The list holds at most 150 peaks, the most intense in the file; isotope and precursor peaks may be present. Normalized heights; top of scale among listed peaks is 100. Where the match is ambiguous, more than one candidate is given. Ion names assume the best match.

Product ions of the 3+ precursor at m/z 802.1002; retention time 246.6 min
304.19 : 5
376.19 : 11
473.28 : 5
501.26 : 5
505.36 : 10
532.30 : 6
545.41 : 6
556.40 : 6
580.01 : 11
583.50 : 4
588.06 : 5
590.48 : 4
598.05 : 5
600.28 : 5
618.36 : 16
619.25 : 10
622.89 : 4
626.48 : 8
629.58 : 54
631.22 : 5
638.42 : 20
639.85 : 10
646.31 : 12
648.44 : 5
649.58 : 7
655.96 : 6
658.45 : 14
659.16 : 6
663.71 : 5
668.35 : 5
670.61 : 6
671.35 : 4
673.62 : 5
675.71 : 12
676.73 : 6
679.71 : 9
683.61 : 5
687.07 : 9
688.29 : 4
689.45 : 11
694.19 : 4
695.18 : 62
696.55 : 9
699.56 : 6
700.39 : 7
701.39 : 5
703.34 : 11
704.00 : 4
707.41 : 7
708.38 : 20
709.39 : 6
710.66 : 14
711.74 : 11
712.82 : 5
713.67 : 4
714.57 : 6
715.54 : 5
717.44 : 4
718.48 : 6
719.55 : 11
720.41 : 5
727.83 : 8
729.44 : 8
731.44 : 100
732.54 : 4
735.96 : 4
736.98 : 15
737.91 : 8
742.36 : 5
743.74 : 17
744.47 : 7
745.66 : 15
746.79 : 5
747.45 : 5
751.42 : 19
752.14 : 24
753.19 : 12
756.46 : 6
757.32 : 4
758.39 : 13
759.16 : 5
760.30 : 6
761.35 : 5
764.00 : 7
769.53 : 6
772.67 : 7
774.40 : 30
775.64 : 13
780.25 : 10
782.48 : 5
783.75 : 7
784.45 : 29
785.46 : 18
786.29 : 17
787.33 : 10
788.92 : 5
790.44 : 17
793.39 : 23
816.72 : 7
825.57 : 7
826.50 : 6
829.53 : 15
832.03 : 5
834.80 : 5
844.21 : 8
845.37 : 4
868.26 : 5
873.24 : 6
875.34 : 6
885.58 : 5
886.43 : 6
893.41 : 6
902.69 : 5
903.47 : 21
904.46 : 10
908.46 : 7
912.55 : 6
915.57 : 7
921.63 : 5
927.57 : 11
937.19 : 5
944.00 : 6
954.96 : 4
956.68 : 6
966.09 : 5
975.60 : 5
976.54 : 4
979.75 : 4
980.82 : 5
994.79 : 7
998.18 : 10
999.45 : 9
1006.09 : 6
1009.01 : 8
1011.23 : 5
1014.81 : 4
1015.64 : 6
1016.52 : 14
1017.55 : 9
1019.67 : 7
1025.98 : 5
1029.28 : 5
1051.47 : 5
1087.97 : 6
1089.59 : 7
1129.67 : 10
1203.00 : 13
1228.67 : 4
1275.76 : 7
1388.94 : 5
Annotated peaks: 304.19 = y2 +ER | 532.30 = y4 +DL | 646.31 = y5 +N | 774.40 = y6 +Q | 903.47 = y7 +E | 1016.52 = y8 +L | 1129.67 = y9 +L | 1228.67 = y10 +V | 658.45 = y11 2+ +S | 731.44 = y12 2+ +F | 714.57 = b5 | 829.53 = b6 +D | 1089.59 = b8 +LF | 1275.76 = b10 +SV | 638.42 = b10 2+ | 1388.94 = b11 +L | 695.18 = b11 2+ | 751.42 = b12 2+ +L | 999.45 = y8-NH3 | 696.55 = b5-H2O | 580.01 = b9-H2O 2+ | 629.58 = b10-H2O 2+ | 904.46 = y7 isotope | 1017.55 = y8 isotope
Matches:
1) [TMT6plex]-VQSGLDLFSVLLEQNDLER (99%)
Intensity explained: 32%
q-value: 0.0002
Protein: FAS-associated death domain protein (Fadd, Q8R2E7)
Position in protein: 39-57
Measured neutral mass: 2403.279 Da
Order not fixed by the main ion series: V1-L5, D16-L17, E18-R19

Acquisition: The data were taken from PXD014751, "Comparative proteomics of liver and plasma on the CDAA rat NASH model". The sample was taken from Rattus norvegicus. Conditions of this sample: strain: Han Wistar (RjHan:WI); time: 12 weeks on diet; diet: CDAA and CSAA animals mixed in one TMT plex. Cleavage enzyme: trypsin. MS instrument: Orbitrap Fusion Lumos | fragmentation: CID. The fragment scans are low resolution (about ±0.5 m/z).